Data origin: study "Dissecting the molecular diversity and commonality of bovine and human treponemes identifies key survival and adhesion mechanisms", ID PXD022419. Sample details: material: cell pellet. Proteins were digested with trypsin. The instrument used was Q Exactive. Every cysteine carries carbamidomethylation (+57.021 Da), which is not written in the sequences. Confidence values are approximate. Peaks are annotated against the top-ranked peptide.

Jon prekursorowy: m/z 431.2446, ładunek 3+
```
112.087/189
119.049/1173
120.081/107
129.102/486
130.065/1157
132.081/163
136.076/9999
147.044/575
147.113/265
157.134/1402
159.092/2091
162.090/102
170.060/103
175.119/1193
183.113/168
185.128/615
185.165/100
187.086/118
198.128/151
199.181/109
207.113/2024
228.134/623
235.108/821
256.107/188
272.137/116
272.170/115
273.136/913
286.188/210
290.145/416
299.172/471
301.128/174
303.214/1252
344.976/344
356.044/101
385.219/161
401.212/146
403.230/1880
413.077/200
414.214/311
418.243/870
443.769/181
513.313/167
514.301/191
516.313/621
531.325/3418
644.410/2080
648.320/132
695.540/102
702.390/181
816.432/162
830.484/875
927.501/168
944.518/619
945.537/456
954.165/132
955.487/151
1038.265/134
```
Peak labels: 147.113 -> y_1+ +K | 303.214 -> y_2+ +R | 418.243 -> y_3+ +D | 531.325 -> y_4+ +I | 644.410 -> y_5+ +L | 830.484 -> y_6+ +W | 235.108 -> b_2+ +YA | 648.320 -> b_5+ +LNW | 129.102 -> y_1-H2O+ | 286.188 -> y_2-NH3+ | 401.212 -> y_3-NH3+ | 513.313 -> y_4-H2O+ | 514.301 -> y_4-NH3+ | 927.501 -> y_7-NH3+ | 207.113 -> a_2+ | 157.134 -> internal AL-CO | 185.128 -> internal AL | 228.134 -> internal LN | 272.137 -> internal DR | 273.136 -> internal NW-CO | 299.172 -> internal ALN | 301.128 -> internal NW | 385.219 -> internal IDR | 414.214 -> internal LNW | 112.087 -> immonium R-NH3 | 136.076 -> immonium Y | 159.092 -> immonium W
Matches:
1. YALNWLIDRK 99%
Precursor error: +2.7 ppm; Matched intensity: 73%; Cleavages seen: 7 of 9; Measured neutral mass: 1290.712 Da; Residues the ladder does not order: Y1-A2, L3-N4